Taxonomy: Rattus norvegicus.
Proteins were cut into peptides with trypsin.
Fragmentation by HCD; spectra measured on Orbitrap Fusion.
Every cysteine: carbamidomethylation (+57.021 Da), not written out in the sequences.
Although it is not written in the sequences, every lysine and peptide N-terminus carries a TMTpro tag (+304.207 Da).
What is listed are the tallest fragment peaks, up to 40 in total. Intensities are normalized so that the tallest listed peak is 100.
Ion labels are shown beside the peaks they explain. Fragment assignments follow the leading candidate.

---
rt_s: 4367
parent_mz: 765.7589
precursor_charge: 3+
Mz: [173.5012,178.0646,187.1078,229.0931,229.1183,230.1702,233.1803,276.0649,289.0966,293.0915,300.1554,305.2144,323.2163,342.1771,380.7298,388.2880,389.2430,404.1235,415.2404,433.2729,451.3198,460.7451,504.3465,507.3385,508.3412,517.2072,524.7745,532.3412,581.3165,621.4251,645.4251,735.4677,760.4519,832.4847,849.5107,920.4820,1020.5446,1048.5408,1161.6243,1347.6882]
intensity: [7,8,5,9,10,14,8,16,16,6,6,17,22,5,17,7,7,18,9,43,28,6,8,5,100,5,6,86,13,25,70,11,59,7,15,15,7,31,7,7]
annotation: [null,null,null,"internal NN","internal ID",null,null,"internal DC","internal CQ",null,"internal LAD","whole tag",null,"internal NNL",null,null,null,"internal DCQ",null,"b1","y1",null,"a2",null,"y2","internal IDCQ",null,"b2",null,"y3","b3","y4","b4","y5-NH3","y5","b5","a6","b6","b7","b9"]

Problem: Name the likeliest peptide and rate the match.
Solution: QVIDCQLADVNNLGK, probability 99%